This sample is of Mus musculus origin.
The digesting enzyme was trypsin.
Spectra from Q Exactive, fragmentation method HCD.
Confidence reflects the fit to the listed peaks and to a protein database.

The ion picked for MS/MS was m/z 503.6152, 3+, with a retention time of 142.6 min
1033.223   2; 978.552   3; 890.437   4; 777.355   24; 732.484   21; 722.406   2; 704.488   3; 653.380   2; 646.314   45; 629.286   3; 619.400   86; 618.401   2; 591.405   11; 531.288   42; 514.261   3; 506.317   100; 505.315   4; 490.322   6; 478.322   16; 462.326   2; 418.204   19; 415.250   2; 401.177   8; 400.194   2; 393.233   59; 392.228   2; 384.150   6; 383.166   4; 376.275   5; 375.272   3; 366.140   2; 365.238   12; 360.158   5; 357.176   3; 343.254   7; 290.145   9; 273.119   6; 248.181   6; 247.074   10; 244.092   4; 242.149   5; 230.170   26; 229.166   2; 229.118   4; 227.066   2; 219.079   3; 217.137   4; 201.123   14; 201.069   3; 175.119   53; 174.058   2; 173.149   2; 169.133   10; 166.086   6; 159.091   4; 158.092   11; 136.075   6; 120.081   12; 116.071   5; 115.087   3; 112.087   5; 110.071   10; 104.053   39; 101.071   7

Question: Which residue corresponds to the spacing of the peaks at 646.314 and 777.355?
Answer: Gap: 131.041 | Match: methionine (M) | Residue mass: 131.040

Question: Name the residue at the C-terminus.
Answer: The residue is arginine (R).

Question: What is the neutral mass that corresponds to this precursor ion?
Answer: By the relation M = (m/z − 1.00728) × 3, M is 1507.824 Da.

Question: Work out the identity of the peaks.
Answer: immonium Q 101.07; immonium M 104.05; immonium R-NH3 112.09; immonium Y 136.08; y1-NH3 158.09; y1 175.12; int DL-CO 201.12; int MD-CO 219.08; int DL 229.12; whole tag 230.17; int LQ 242.15; int QD 244.09; int MD 247.07; y2-NH3 273.12; y2 290.15; int DLQ 357.18; int LMD 360.16; a1 365.24; b1 393.23; y3-H2O 400.19; y3-NH3 401.18; y3 418.20; a2 478.32; b2 506.32; y4-NH3 514.26; y4 531.29; a3 591.41; b3 619.40; y5-NH3 629.29; y5 646.31; a4 704.49; b4 732.48; y6 777.36; y7 890.44; b6 978.55

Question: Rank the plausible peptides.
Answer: (tmt)-YLLLMDLQDR (99%)

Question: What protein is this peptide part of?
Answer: NADP-dependent malic enzyme (Me1, P06801), residues 72 to 81.